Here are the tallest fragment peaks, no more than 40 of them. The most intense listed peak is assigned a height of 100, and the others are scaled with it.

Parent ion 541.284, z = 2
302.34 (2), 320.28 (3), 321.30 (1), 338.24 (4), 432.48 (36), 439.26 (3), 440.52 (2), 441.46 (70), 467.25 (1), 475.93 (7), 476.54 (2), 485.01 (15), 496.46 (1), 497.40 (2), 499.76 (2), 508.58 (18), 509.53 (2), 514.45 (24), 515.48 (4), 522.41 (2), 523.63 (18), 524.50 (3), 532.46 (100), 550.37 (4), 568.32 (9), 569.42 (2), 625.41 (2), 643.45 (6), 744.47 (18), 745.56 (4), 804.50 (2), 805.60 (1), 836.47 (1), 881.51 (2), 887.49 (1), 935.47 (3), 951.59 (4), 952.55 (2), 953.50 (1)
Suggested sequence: ISHTEPGNVK
P(correct): 0.99
PTMs: none; Molecular formula: C46H76N14O16; Monoisotopic mass: 1080.5564 Da; Cleavages seen: 7 of 9; Observed mass: 1080.553 Da; Order taken from the database: P6-N8
Ions assigned:
- 320.28: b3-18
- 338.24: b3
- 432.48: y8-18(2+)
- 439.26: b4
- 441.46: y8(2+)
- 475.93: y9-18(2+)
- 485.01: y9(2+)
- 514.45: y5
- 515.48: y5+i
- 532.46: prec-18(2+)
- 550.37: b5-18
- 568.32: b5
- 569.42: b5+i
- 625.41: y6-18
- 643.45: y6
- 744.47: y7
- 745.56: y7+i
- 836.47: b8
- 935.47: b9
- 951.59: y9-17
- 952.55: y9-17+i

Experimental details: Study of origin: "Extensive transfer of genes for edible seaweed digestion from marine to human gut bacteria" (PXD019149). Organism of origin: Bacteroides thetaiotaomicron. Protease: trypsin. Spectra from LTQ Orbitrap Classic, fragmentation method CID. Low-resolution MS/MS; allow 0.5 m/z on fragment masses.